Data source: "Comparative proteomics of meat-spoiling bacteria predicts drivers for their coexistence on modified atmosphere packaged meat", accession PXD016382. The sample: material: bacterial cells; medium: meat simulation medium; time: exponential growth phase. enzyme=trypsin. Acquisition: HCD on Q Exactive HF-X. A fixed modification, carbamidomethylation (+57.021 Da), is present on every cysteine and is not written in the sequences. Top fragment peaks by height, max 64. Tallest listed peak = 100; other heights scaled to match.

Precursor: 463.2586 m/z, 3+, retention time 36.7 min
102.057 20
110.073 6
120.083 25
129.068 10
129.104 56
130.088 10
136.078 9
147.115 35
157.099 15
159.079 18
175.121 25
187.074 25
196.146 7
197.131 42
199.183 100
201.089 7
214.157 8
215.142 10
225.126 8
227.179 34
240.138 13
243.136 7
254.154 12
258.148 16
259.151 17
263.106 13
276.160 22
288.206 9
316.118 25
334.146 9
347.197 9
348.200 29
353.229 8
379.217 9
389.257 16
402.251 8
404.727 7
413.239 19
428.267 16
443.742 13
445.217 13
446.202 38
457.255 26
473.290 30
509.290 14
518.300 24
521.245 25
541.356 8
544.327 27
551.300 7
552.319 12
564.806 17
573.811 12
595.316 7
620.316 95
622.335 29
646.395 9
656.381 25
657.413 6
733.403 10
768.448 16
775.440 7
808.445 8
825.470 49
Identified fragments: y1 175.121; y3 389.257; y4 518.300; y5 646.395; y6 775.440; y8 2+ 509.290; y9 2+ 573.811; y6-H2O 2+ 379.217; y7-H2O 2+ 443.742; y9-H2O 2+ 564.806; b2-NH3 225.126; b5-H2O 595.316; a2 214.157; p-H2O 3+ 457.255; imm(E) 102.057
Likeliest peptide: QIELEEKEITR, very high
Elemental formula: C59H102N16O22
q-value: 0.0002
Order not fixed by the main ion series: Q1-I2, L4-E5, I9-T10